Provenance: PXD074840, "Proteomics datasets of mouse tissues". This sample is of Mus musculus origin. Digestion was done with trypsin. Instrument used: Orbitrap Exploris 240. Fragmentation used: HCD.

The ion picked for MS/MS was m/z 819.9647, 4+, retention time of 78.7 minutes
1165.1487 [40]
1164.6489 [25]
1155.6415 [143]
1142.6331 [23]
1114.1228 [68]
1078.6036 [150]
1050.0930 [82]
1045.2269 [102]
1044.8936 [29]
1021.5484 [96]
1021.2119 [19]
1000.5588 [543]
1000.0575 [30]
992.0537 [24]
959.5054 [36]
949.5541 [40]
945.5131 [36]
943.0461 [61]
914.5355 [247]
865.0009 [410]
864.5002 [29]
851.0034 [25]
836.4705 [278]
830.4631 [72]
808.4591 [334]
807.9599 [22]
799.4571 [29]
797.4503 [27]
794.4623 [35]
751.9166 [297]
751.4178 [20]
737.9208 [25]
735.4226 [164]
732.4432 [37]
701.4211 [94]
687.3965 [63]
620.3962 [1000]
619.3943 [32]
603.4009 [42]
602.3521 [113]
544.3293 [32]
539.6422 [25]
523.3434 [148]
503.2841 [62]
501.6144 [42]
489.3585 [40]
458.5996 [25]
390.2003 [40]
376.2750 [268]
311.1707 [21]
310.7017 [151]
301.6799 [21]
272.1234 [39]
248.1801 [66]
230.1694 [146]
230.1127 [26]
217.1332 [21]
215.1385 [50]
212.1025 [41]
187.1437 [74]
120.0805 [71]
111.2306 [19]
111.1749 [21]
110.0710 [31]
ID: [+229.1629]-C[+57.0215]IVVEEGK[+229.1629]EILVGDVGATITDPFK[+229.1629] (very strong)
Chemical formula: C139[13C]12H249N30[15N]3O44S
Calculated monoisotopic mass: 3275.8296 Da
Mass error: +0.0 ppm
Intensity explained: 85%
Protein's organism: Mus musculus
Order not shown by the fragments: G7-K8
Peak assignments: 376.28 = y1; 523.34 = y2; 620.40 = y3; 310.70 = y3 2+; 735.42 = y4; 836.47 = y5; 949.55 = y6; 390.20 = b1; 503.28 = b2; 602.35 = b3; 701.42 = b4; 830.46 = b5; 959.51 = b6; 687.40 = b8 2+; 751.92 = b9 2+; 808.46 = b10 2+; 865.00 = b11 2+; 914.54 = b12 2+; 943.05 = b13 2+; 1000.56 = b14 2+; 1050.09 = b15 2+; 1078.60 = b16 2+; 1114.12 = b17 2+; 1164.65 = b18 2+; 799.46 = b10-H2O 2+; 992.05 = b14-NH3 2+; 1155.64 = b18-H2O 2+; 187.14 = internal TI-CO; 212.10 = internal GAT-H2O; 215.14 = internal TI; 230.11 = internal GAT; 272.12 = internal VGD; 544.33 = internal EGK[+229.1629]; 120.08 = immonium F; 230.17 = cleaved tag; 1165.15 = b18 2+ isotope